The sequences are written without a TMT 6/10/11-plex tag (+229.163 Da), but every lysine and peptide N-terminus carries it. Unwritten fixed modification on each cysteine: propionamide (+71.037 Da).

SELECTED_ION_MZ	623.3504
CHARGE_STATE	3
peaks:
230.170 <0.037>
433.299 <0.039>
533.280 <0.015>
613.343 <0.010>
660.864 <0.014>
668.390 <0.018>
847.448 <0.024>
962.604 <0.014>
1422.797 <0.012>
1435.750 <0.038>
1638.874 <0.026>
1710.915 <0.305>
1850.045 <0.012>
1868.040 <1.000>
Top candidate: SESPFEGKN[Deamidated]GK
Reliability: 0.90
Alternatives: none found
Formula: C74[13C]12H137N16[15N]3O26
Error: -0.1 ppm
Bonds covered: 5 of 10
Source protein: Microtubule-associated protein 1B (Map1b, P14873)
Taxon: Mus musculus
Measured neutral mass: 1867.029 Da
Order not shown by the fragments: S1-E2, P4-E6, G7-K8, G10-K11
Fragment annotation:
433.299 y2 +GK
962.604 y5 +GKN[Deamidated]
668.390 y8(2+) +PFE
1422.797 y9 +S
533.280 b3 +SES
660.864 b8(2+)
1435.750 b9 +N[Deamidated]
1868.040 p
230.170 tag ion

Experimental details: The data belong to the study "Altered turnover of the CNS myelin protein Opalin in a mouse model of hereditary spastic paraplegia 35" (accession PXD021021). Origin (species): Mus musculus. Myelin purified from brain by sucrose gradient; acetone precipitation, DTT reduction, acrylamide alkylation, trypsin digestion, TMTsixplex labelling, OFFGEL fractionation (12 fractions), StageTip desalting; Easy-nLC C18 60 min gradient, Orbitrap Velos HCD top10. The sample: material: brain myelin; mixed conditions: wild type and FA2H knockout at 6, 13 and 17 months. Proteins were cut into peptides with trypsin. The instrument in this experiment was LTQ Orbitrap Velos. Fragment peaks have been charge-reduced to 1+ wherever their charge could be determined.